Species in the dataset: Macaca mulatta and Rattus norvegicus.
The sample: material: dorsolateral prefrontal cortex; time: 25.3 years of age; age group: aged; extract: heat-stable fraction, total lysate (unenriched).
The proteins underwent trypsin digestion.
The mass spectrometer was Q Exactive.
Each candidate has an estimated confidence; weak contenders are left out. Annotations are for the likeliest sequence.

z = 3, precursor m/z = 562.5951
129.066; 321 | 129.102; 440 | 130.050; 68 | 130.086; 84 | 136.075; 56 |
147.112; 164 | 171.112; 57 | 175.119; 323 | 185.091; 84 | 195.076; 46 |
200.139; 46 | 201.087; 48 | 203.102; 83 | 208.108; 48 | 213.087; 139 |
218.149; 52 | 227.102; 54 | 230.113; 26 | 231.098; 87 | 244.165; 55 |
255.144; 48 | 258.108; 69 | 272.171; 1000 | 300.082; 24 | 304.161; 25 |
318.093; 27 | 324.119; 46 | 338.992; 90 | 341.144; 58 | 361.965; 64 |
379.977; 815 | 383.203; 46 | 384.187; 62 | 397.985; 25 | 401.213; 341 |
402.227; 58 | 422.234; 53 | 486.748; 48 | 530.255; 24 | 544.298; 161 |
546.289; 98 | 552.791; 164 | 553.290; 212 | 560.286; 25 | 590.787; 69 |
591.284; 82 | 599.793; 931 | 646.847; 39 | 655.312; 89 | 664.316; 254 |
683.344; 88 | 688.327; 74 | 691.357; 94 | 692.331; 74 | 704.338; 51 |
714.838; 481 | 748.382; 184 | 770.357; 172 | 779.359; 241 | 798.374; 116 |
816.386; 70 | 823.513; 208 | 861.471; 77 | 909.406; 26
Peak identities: {"y11^2": 599.793, "y13^2": 714.838, "y3": 401.213, "y1": 175.119, "b2": 129.066, "y12^2": 664.316, "y14^2": 779.359, "y14-H2O^2": 770.357, "internal ET-H2O": 213.087, "y8-H2O": 798.374, "y12-H2O^2": 655.312, "internal ET": 231.098, "internal ET-CO": 203.102, "y11-NH3^2": 591.284, "y6": 688.327, "y8": 816.386, "y11-H2O^2": 590.787, "b3": 258.108, "y3-NH3": 384.187, "b4-H2O": 341.144, "internal EP": 227.102, "y9^2": 486.748, "internal AE": 201.087, "y3-H2O": 383.203, "a3": 230.113, "b9-H2O": 909.406, "y2": 304.161, "y4": 530.255}
Candidates, best first:
#1 GAETEPERGAGTEPER (99%)
Mods: none
Molecular formula: C67H108N22O29
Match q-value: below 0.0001
Protein match: CRACD like (CRACDL, A0A1D5Q703)
Species: Macaca mulatta
Observed mass: 1684.763 Da
Order not shown by the fragments: G1-A2, P6-E7, G9-A10, G11-T12